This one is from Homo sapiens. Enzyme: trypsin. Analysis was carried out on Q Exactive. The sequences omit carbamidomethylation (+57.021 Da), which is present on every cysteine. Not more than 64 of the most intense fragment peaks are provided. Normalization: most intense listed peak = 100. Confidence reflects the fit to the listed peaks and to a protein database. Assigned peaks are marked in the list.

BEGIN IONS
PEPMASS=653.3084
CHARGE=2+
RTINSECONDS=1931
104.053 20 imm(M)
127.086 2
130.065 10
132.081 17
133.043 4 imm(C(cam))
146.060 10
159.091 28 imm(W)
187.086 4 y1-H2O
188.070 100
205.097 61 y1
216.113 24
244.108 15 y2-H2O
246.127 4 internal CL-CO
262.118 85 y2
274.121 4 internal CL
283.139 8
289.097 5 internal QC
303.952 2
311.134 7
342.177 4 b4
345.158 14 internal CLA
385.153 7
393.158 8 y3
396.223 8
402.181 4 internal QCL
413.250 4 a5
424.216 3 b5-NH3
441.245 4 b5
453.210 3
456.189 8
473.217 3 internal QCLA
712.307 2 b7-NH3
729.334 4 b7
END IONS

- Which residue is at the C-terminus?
  Tryptophan, symbol W.

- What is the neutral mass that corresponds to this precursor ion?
  1304.602 Da, calculated as (m/z − 1.00728) × 2.

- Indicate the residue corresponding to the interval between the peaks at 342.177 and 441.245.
  The spacing of 99.068 matches valine (V), whose residue mass is 99.068.

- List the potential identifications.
  1. LGNGVQCLAMGW (secure, 99%)

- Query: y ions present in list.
  y1, y2 and y3.